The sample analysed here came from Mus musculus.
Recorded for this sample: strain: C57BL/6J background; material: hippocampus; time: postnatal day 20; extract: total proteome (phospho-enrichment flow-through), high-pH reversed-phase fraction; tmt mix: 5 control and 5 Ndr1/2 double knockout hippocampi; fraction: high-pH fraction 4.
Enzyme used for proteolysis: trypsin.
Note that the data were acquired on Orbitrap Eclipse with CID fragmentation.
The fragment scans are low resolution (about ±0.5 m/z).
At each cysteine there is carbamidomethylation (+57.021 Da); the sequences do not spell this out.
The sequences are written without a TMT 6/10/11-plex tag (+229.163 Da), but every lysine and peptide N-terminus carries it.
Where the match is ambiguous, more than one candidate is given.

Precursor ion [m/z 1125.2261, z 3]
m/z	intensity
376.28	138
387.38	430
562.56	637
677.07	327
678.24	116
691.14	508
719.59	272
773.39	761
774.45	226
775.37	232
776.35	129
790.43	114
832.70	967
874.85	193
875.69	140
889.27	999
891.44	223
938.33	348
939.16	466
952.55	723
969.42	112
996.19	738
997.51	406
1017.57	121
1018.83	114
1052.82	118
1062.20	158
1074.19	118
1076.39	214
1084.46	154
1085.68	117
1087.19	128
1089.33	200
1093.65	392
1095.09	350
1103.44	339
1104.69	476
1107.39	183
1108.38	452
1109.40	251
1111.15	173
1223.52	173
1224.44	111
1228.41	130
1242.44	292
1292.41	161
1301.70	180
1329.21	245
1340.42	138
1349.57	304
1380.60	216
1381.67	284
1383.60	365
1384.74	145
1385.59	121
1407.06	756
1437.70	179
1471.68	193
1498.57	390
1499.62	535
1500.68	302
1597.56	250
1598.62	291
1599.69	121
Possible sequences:
1. KADPFSFEGPEIVDCDGCTIDWK (99%)
Modifications: only the fixed ones; Elemental formula: C142[13C]12H232N31[15N]3O46S2; Calculated monoisotopic mass: 3372.6615 Da; Bond coverage: 17 of 22; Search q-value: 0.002; Protein: Nucleosome assembly protein 1-like 4 (Nap1l4, Q78ZA7); Residues: 233-255; Organism: Mus musculus; Precursor neutral mass: 3372.656 Da
Annotated peaks:
376.28	138	y1
387.38	430	b3^2
562.56	637	y2
677.07	327	y3
678.24	116	y3 isotope
691.14	508	b8^2
719.59	272	b9^2
773.39	761	b3
774.45	226	b3 isotope
775.37	232	?
776.35	129	?
790.43	114	y4
832.70	967	b11^2
874.85	193	?
875.69	140	?
889.27	999	b12^2
891.44	223	y5
938.33	348	b13^2
939.16	466	?
952.55	723	?
969.42	112	y14^2
996.19	738	b14^2
997.51	406	y15^2
1017.57	121	b5
1018.83	114	?
1052.82	118	?
1062.20	158	y16^2
1074.19	118	?
1076.39	214	?
1084.46	154	?
1085.68	117	?
1087.19	128	?
1089.33	200	?
1093.65	392	?
1095.09	350	?
1103.44	339	?
1104.69	476	b6
1107.39	183	?
1108.38	452	y7
1109.40	251	y7 isotope
1111.15	173	?
1223.52	173	y8
1224.44	111	y8 isotope
1228.41	130	?
1242.44	292	b18^2
1292.41	161	?
1301.70	180	?
1329.21	245	?
1340.42	138	?
1349.57	304	?
1380.60	216	b8
1381.67	284	?
1383.60	365	y9
1384.74	145	y9 isotope
1385.59	121	?
1407.06	756	b21^2
1437.70	179	b9
1471.68	193	?
1498.57	390	y10
1499.62	535	b22^2
1500.68	302	?
1597.56	250	y11
1598.62	291	y11 isotope
1599.69	121	?